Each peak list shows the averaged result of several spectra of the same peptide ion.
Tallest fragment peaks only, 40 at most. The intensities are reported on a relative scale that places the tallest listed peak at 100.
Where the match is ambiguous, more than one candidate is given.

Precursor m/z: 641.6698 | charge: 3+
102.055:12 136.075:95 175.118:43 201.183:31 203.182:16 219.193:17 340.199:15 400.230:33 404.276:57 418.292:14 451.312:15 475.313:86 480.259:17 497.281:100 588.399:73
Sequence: [iTRAQ8plex]-VALVYGQM[Oxidation]N[Deamidated]EPPGAR
Match probability: 45%
Runners-up: [iTRAQ8plex]-VALVYGQ[Deamidated]M[Oxidation]NEPPGAR - 45%
Identified fragments, assuming the first: imm. E 102.06, imm. Y 136.08, y1 175.12, y4 400.23, b1 404.28, b2 475.31, y5-NH3 480.26, y5 497.28, b3 588.40

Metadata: The sample derives from Arabidopsis thaliana. Fragmentation used: HCD.